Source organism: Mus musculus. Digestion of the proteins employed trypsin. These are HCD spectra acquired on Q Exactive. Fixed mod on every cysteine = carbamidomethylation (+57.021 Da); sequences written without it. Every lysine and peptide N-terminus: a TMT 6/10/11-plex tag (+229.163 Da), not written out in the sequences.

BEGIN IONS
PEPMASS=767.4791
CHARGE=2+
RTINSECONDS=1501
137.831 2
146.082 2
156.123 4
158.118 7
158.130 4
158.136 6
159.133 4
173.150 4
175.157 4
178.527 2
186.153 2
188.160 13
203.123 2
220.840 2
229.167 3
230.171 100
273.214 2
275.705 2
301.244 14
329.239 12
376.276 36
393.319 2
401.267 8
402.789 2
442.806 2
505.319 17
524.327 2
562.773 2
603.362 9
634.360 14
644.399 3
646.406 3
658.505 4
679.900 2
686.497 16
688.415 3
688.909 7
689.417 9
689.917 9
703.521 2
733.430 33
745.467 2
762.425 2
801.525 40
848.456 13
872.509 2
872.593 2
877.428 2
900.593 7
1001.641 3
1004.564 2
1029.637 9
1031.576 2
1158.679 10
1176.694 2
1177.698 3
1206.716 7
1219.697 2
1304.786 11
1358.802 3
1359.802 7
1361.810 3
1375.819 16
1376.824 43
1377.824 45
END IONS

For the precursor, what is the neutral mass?
1532.944 Da, which is the difference m/z − 1.00728 multiplied by 2.

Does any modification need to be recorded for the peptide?
No, nothing to report.

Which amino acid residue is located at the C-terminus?
That is lysine (K).

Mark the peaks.
y1 = 376.276, y2 = 505.319, y3 = 634.360, y4 = 733.430, y5 = 848.456, y6^2 = 603.362, b1 = 329.239, b2 = 686.497, b3 = 801.525, b4 = 900.593, b5 = 1029.637, b6 = 1158.679, a1 = 301.244, a2 = 658.505, a4 = 872.593, a5 = 1001.641, intact tag = 230.171

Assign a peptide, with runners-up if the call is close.
VKDVEEK (99%)